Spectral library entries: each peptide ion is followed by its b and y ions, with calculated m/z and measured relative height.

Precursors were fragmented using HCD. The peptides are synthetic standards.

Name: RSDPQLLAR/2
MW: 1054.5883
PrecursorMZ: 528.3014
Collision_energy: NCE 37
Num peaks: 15
175.119 31 y1
244.140 4 b2
246.156 3 y2
292.643 4 b5(2+)
349.185 3 b6(2+)
349.221 2 y6(2+)
359.167 100 b3
472.324 3 y4
584.279 13 b5
600.383 1 y5
697.436 75 y6
810.447 4 b7
812.462 2 y7
881.484 3 b8
899.495 5 y8

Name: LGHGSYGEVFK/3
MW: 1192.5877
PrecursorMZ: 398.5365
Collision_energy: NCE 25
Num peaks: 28
147.113 49 y1
154.589 1 b3(2+)
197.128 9 y3(2+)
226.616 3 b5(2+)
261.650 2 y4(2+)
290.160 11 y5(2+)
294.181 99 y2
308.148 3 b6(2+)
308.172 8 b3
336.659 3 b7(2+)
365.193 6 b4
371.692 7 y6(2+)
393.250 88 y3
401.180 12 b8(2+)
450.714 1 b9(2+)
452.225 23 b5
512.248 6 y9(2+)
522.292 33 y4
524.248 6 b10(2+)
540.759 66 y10(2+)
579.314 100 y5
615.289 16 b6
672.310 23 b7
742.377 8 y6
801.353 19 b8
829.409 2 y7
886.430 14 y8
900.421 4 b9

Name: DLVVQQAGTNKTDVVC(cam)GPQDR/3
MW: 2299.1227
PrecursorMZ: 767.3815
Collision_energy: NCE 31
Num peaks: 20
175.119 21 y1
229.118 100 b2
328.187 78 b3
366.658 10 y6(2+)
427.255 16 b4
515.257 14 y4
572.279 42 y5
683.372 4 b6
685.849 4 b13(2+)
732.309 69 y6
773.868 25 y14(2+)
809.386 38 y15(2+)
831.378 36 y7
873.415 25 y16(2+)
930.446 18 y8
937.445 40 y17(2+)
986.979 59 y18(2+)
1036.513 19 y19(2+)
1045.473 19 y9
1146.521 22 y10